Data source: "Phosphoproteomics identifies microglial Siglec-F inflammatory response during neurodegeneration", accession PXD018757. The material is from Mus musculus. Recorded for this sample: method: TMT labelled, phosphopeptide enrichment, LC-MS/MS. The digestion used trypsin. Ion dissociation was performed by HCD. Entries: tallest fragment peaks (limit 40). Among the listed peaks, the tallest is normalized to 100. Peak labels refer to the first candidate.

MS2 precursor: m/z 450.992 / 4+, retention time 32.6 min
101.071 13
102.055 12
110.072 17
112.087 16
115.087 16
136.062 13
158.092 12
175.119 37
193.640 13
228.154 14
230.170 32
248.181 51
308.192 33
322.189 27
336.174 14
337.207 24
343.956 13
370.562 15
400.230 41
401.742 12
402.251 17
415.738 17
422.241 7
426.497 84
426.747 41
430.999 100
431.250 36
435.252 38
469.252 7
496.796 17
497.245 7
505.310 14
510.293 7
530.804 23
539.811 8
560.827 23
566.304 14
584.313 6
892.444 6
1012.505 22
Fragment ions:
| m/z | ion |
|---|---|
| 175.119 | y1 |
| 400.230 | y3 |
| 193.640 | b1 2+ |
| 322.189 | b3 2+ |
| 505.310 | b6 2+ |
| 337.207 | b6 3+ |
| 158.092 | y1-NH3 |
| 469.252 | y4-H3PO4 |
| 566.304 | y5-H3PO4 |
| 530.804 | y9-H3PO4 2+ |
| 496.796 | b6-NH3 2+ |
| 560.827 | b7-NH3 2+ |
| 426.497 | prec-H3PO4 4+ |
| 101.071 | imm Q |
| 102.055 | imm E |
| 112.087 | imm R-NH3 |
| 230.170 | cleaved tag |
| 426.747 | prec-H3PO4 4+ isotope |
Candidates, best first:
1) [TMT6plex]-RQEPLRQPS[Phospho]PQR (prob. 99%)
PTMs: a TMT 6/10/11-plex tag on the N-terminus and phosphorylation on S9; Chemical formula: C70[13C]4H127N25[15N]O24P; Observed mass: 1799.939 Da